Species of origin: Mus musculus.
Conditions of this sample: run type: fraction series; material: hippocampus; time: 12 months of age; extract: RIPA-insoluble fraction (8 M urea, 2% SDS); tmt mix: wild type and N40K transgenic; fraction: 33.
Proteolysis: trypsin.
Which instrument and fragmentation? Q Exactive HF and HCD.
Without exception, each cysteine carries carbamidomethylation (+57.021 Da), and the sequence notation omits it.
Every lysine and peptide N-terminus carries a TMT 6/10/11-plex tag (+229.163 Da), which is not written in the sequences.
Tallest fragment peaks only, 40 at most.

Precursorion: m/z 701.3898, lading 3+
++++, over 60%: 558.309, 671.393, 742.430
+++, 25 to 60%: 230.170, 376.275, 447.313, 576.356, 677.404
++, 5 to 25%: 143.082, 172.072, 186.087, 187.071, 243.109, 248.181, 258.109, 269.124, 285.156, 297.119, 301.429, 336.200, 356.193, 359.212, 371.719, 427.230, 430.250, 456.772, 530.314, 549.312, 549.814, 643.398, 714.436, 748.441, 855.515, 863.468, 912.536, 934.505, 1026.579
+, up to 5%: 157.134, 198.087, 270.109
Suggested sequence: EAQLALGNAAADATEAK
Chance of being right: 99%
Modifications: only the fixed ones | Formula: C84[13C]8H154N22[15N]2O31 | Theoretical neutral mass: 2101.1421 Da | Precursor mass error: +2.6 ppm | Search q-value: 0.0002 | From protein: Laminin subunit gamma-1 (Lamc1, P02468) | Residues: 1405-1421 | Precursor neutral mass: 2101.148 Da | Residues the ladder does not order: none
Fragment assignments: 143.082: int AA | 172.072: int GN | 186.087: int NA | 187.071: int AD | 230.170: tag ion | 243.109: int GNA | 258.109: int AAD | 285.156: int LGN | 356.193: int ALGN | 359.212: b1 | 376.275: y1 | 430.250: b2 | 447.313: y2 | 530.314: a3 | 558.309: b3 | 576.356: y3 | 643.398: a4 | 671.393: b4 | 677.404: y4 | 714.436: a5 | 742.430: b5 | 748.441: y5 | 855.515: b6 | 863.468: y6 | 912.536: b7 | 934.505: y7 | 1026.579: b8